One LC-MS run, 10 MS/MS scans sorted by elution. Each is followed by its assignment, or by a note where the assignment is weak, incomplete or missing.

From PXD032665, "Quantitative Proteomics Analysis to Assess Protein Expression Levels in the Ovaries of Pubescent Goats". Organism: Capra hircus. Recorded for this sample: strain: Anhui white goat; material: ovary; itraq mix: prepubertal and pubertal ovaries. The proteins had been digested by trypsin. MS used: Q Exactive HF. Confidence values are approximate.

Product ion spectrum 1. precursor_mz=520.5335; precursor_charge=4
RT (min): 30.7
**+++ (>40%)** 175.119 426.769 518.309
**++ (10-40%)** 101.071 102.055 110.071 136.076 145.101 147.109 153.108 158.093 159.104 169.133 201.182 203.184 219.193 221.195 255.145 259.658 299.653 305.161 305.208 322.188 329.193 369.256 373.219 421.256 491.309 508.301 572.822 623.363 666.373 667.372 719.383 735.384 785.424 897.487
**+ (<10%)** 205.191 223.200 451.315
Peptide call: [iTRAQ8plex]-K[iTRAQ8plex]DYESQSNPVFR via the M+1 peak (prob. 99%)
PTMs: an iTRAQ 8-plex tag on the N-terminus and an iTRAQ 8-plex tag on K1
Intensity explained: 49%
Order not shown by the fragments: S5-Q6, S7-N8
Fragment assignments:
101.071 → Q immonium
102.055 → E immonium
136.076 → Y immonium
158.093 → y1-NH3
175.119 → y1
259.658 → y4++
305.161 → y2-NH3
322.188 → y2
369.256 → b1++
421.256 → y3
426.769 → b2++
508.301 → b3++
518.309 → y4
572.822 → b4++
719.383 → y6

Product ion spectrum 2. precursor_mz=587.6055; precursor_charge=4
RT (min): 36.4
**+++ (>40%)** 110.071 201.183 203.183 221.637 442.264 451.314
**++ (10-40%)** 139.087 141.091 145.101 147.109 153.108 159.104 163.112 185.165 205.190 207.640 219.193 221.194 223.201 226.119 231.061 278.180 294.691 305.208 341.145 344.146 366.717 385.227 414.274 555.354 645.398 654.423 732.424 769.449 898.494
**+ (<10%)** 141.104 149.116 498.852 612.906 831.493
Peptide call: [iTRAQ8plex]-HLVDEPQN[Deamidated]LIK[iTRAQ8plex]K[iTRAQ8plex] (prob. 95%)
PTMs: an iTRAQ 8-plex tag on the N-terminus, deamidation on N8, an iTRAQ 8-plex tag on K11 and an iTRAQ 8-plex tag on K12
Intensity explained: 57%
Order not shown by the fragments: P6-Q7, N8-L9, I10-K11
Fragment assignments:
110.071 → H immonium
221.637 → b1++
226.119 → int PQ
278.180 → b2++
305.208 → whole tag
341.145 → int PQN[Deamidated]
344.146 → int VDE
385.227 → b4++
414.274 → a1
442.264 → b1
451.314 → y1
498.852 → y3++
555.354 → b2
612.906 → y5++
654.423 → b3
769.449 → b4
898.494 → b5

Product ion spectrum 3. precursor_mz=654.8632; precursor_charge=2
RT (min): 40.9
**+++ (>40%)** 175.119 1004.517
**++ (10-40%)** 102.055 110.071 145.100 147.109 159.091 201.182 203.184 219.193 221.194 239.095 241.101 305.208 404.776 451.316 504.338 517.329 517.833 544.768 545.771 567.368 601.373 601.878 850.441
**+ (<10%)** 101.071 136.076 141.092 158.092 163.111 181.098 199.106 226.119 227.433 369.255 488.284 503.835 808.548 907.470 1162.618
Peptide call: [iTRAQ8plex]-PGGFASALER (prob. 85%)
PTMs: an iTRAQ 8-plex tag on the N-terminus
Intensity explained: 15%
Order not shown by the fragments: G3-S6, A7-E9
Fragment assignments:
102.055 → E immonium
158.092 → y1-NH3
175.119 → y1
488.284 → y4
850.441 → y8
907.470 → y9

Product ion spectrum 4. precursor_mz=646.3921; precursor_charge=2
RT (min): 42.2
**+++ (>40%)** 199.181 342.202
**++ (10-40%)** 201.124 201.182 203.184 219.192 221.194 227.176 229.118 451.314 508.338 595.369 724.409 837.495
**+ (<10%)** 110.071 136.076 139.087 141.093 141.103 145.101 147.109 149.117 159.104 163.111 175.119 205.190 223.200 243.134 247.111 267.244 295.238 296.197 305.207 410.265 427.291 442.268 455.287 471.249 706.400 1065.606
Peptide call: ILDLIESGK[iTRAQ8plex] (prob. 99%)
PTMs: an iTRAQ 8-plex tag on K9
Intensity explained: 69%
Order not shown by the fragments: none
Fragment assignments:
199.181 → a2
201.124 → int LD-CO
227.176 → b2
229.118 → int LD
243.134 → int IE
342.202 → b3
427.291 → a4
451.314 → y1
455.287 → b4
508.338 → y2
595.369 → y3
706.400 → y4-H2O
724.409 → y4
837.495 → y5
1065.606 → y7

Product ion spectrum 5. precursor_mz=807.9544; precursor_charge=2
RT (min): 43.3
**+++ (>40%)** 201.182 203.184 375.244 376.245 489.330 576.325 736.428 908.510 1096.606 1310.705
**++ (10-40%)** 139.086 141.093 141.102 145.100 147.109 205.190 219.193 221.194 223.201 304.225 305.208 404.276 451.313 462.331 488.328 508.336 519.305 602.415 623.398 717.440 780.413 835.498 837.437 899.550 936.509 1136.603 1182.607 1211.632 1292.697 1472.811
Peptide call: [iTRAQ8plex]-VDFNVPM[Carbamidomethyl]K[iTRAQ8plex] (prob. 75%)
Fragment assignments:
305.208 → whole tag
404.276 → b1
451.313 → y1
519.305 → b2
736.428 → y3
780.413 → b4
835.498 → y4
1096.606 → y6
1211.632 → y7

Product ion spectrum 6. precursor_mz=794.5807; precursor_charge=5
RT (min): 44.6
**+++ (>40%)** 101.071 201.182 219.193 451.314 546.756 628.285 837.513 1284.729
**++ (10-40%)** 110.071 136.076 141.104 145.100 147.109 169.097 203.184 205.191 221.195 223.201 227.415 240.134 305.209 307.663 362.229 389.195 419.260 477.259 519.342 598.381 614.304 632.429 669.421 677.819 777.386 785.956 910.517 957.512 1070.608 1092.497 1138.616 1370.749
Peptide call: [iTRAQ8plex]-GN[Deamidated]HYWEYVFQQQPSREEC[Carbamidomethyl]EGSSQPAAFK[iTRAQ8plex] (prob. 90%)
PTMs: an iTRAQ 8-plex tag on the N-terminus, deamidation on N2, carbamidomethylation on C18 and an iTRAQ 8-plex tag on K28
Intensity explained: 57%
Order not shown by the fragments: W5-E6, F9-Q23, P24-A25
Fragment assignments:
101.071 → Q immonium
110.071 → H immonium
136.076 → Y immonium
169.097 → int PA
240.134 → int PAA
305.209 → whole tag
307.663 → b3++
362.229 → b1
389.195 → b4++
419.260 → y5++
451.314 → y1
477.259 → b2
546.756 → b6++
598.381 → y2
628.285 → b7++
669.421 → y3
677.819 → b8++
777.386 → b4
837.513 → y5
1092.497 → b6

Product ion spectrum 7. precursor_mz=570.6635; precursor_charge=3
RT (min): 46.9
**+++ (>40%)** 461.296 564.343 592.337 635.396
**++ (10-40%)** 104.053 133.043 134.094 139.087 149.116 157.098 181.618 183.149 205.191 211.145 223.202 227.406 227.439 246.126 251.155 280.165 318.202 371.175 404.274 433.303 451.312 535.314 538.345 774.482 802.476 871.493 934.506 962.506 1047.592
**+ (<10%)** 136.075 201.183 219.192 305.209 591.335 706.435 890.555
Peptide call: [iTRAQ8plex]-VM[Carbamidomethyl]PIC[Carbamidomethyl]LPSK[iTRAQ8plex] (prob. 70%)
Fragment assignments:
104.053 → M immonium
133.043 → C(cam) immonium
305.209 → whole tag
318.202 → y3++
404.274 → b1
433.303 → y1-H2O
451.312 → y1
538.345 → y2
564.343 → a2
592.337 → b2
635.396 → y3
774.482 → a4
802.476 → b4
934.506 → a5
962.506 → b5

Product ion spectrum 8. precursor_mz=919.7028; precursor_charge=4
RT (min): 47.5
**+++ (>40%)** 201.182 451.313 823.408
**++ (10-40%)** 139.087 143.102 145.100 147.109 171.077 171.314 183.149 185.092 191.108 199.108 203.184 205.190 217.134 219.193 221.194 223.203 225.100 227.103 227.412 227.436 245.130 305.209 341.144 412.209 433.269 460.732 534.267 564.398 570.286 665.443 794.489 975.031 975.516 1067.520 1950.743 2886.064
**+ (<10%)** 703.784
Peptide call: [iTRAQ8plex]-QSSTDPFATSSTDPFSAASDSSNTSVETLK[iTRAQ8plex] via the M+2 peak (prob. 55%)
Fragment assignments:
305.209 → whole tag
433.269 → b1
451.313 → y1
564.398 → y2
665.443 → y3
794.489 → y4
823.408 → b5
1067.520 → b7

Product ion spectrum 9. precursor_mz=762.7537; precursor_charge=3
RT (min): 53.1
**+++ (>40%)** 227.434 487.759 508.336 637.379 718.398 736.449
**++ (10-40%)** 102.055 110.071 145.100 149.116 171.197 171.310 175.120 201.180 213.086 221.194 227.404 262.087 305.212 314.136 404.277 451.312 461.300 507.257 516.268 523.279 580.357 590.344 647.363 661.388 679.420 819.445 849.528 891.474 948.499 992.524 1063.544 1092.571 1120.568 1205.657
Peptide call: [iTRAQ8plex]-VGEATETALTC[Carbamidomethyl]LVE[Carbamidomethyl]K[iTRAQ8plex] (prob. 75%)
Fragment assignments:
102.055 → E immonium
305.212 → whole tag
404.277 → b1
451.312 → y1
461.300 → b2
590.344 → b3
637.379 → y2
661.388 → b4
736.449 → y3
849.528 → y4
891.474 → b6
992.524 → b7
1063.544 → b8
1205.657 → y7-H2O

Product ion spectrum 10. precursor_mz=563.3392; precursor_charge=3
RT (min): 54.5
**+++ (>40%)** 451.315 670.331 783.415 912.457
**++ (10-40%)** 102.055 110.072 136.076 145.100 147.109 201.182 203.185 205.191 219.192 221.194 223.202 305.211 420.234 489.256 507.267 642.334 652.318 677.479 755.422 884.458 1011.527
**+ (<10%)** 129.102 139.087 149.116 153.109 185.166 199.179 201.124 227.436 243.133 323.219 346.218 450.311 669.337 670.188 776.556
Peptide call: [iTRAQ8plex]-N[Deamidated]SYLEVLLK[iTRAQ8plex] (prob. 99%)
PTMs: an iTRAQ 8-plex tag on the N-terminus, deamidation on N1 and an iTRAQ 8-plex tag on K9
Intensity explained: 71%
Order not shown by the fragments: none
Fragment assignments:
102.055 → E immonium
136.076 → Y immonium
243.133 → int LE
305.211 → whole tag
420.234 → b1
451.315 → y1
489.256 → b2-H2O
507.267 → b2
642.334 → a3
652.318 → b3-H2O
670.331 → b3
677.479 → y3
755.422 → a4
776.556 → y4
783.415 → b4
884.458 → a5
912.457 → b5
1011.527 → b6